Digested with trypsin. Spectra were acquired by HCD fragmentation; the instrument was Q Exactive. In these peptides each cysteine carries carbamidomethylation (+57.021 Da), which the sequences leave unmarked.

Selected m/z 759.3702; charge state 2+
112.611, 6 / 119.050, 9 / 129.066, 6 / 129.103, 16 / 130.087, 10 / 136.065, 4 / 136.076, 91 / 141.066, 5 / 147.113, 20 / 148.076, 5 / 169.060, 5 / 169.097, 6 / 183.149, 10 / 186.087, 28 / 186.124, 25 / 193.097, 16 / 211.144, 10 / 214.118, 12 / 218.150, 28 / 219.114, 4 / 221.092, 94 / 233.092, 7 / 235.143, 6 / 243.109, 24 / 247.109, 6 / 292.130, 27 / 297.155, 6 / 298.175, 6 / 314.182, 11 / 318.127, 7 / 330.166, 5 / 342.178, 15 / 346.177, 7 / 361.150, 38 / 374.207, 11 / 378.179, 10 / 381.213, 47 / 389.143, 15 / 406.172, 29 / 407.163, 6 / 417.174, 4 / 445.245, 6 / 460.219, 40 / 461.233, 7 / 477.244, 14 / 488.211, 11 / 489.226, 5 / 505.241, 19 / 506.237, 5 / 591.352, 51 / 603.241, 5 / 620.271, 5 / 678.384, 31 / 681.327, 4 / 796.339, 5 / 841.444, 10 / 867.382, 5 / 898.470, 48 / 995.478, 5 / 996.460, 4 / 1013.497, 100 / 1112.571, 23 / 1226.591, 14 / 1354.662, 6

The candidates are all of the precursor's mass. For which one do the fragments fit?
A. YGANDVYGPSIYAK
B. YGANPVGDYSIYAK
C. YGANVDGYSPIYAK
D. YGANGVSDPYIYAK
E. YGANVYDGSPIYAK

YGANVDGYSPIYAK (C). The number of matched b and y ions is 12 for A, 9 for B, 16 for C, 9 for D and 13 for E.

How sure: 99%
Peak assignments:
| m/z | ion |
|---|---|
| 129.066 | int GA |
| 129.103 | y1-H2O |
| 130.087 | y1-NH3 |
| 136.076 | Y immonium |
| 147.113 | y1 |
| 183.149 | int PI-CO |
| 186.087 | int AN |
| 186.124 | int NV-CO |
| 193.097 | a2 |
| 211.144 | int PI |
| 214.118 | int NV |
| 218.150 | y2 |
| 221.092 | b2 |
| 243.109 | int GAN |
| 292.130 | b3 |
| 298.175 | int SPI |
| 342.178 | int GANV |
| 374.207 | int PIY |
| 378.179 | a4 |
| 381.213 | y3 |
| 389.143 | b4-NH3 |
| 406.172 | b4 |
| 445.245 | int PIYA |
| 477.244 | a5 |
| 488.211 | b5-NH3 |
| 505.241 | b5 |
| 591.352 | y5 |
| 603.241 | b6-NH3 |
| 620.271 | b6 |
| 678.384 | y6 |
| 841.444 | y7 |
| 898.470 | y8 |
| 995.478 | y9-H2O |
| 996.460 | y9-NH3 |
| 1013.497 | y9 |
| 1112.571 | y10 |
| 1226.591 | y11 |
| 1354.662 | y13 |